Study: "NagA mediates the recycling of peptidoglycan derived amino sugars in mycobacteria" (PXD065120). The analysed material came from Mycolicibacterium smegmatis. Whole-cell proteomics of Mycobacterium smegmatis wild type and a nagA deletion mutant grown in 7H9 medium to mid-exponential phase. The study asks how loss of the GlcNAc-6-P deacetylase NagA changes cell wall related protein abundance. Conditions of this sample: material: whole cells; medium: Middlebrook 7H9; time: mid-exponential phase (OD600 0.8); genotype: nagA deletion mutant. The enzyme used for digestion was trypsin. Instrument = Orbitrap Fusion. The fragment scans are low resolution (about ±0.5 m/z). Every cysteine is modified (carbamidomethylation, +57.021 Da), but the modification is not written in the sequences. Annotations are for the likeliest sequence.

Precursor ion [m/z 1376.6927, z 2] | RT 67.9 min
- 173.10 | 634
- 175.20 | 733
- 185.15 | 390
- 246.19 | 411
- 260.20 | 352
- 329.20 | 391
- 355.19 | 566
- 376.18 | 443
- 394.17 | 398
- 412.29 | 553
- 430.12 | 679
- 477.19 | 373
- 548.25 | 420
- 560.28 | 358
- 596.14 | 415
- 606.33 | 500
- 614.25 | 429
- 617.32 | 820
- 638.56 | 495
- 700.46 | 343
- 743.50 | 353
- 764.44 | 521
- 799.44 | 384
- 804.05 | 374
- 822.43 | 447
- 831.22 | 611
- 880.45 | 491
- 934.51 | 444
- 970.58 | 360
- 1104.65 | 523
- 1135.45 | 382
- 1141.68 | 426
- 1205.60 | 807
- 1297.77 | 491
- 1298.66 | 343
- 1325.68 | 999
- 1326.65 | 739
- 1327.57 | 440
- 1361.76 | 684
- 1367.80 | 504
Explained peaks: y1 +R = 175.20; y2 +A = 246.19; y5 +SNI = 560.28; y6 +G = 617.32; y7 +M[Oxidation] = 764.44; y9 +AV = 934.51; y11 +GL = 1104.65; y12 +T = 1205.60; y14 +GV = 1361.76; b2 +TA = 173.10; b3 +S = 260.20; b4-H2O = 329.20; b7-H2O = 614.25; p-H2O(2+) = 1367.80
Peptide candidates: {"TASSTPSSTTGTAQIGVTGLAVM[Oxidation]GSNIAR": "very likely"}
Mods: oxidation on M23 | Precursor mass error: -0.0 ppm | Matched intensity: 38% | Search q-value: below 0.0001 | Source protein: 6-phosphogluconate dehydrogenase, decarboxylating (gnd, A0QYE7) | Protein's organism: Mycolicibacterium smegmatis